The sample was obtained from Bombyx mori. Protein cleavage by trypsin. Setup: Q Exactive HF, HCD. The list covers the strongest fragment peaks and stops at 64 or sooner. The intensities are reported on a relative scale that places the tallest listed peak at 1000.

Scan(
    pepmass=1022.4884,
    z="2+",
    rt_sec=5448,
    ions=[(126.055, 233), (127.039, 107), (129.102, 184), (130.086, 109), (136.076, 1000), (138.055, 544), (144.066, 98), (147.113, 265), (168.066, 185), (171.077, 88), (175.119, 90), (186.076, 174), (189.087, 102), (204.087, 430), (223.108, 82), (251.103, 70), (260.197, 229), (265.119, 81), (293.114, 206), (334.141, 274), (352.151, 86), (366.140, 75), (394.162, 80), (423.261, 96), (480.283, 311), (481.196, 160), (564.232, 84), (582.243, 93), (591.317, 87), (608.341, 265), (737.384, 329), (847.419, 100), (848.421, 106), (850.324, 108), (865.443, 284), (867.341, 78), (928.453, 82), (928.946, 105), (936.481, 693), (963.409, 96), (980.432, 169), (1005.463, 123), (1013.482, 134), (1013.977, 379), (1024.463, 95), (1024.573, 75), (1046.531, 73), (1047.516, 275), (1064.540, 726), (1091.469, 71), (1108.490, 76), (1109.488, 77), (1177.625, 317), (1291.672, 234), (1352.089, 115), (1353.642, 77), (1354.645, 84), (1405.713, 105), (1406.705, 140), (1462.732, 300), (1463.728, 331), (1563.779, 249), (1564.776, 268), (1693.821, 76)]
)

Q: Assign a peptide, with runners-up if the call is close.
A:
- TSYETGNNIQAQEQGYLK: 99%

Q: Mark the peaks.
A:
147.113: y1
260.197: y2
423.261: y3
480.283: y4
608.341: y5
737.384: y6
865.443: y7
936.481: y8
1064.540: y9
1177.625: y10
1291.672: y11
1405.713: y12
1462.732: y13
1563.779: y14
928.453: y16^2+
189.087: b2
352.151: b3
481.196: b4
582.243: b5
980.432: b9
1108.490: b10
129.102: y1-H2O
130.086: y1-NH3
591.317: y5-NH3
848.421: y7-NH3
1046.531: y9-H2O
1047.516: y9-NH3
171.077: b2-H2O
334.141: b3-H2O
564.232: b5-H2O
850.324: b8-NH3
963.409: b9-NH3
1091.469: b10-NH3
1013.482: prec-H2O^2+
1013.977: prec-NH3^2+
223.108: int(SY-CO)
251.103: int(SY)
265.119: int(YE-CO)
293.114: int(YE)
394.162: int(YET)
136.076: immonium Y
1109.488: b10 M+1
1406.705: y12 M+1
1463.728: y13 M+1
1564.776: y14 M+1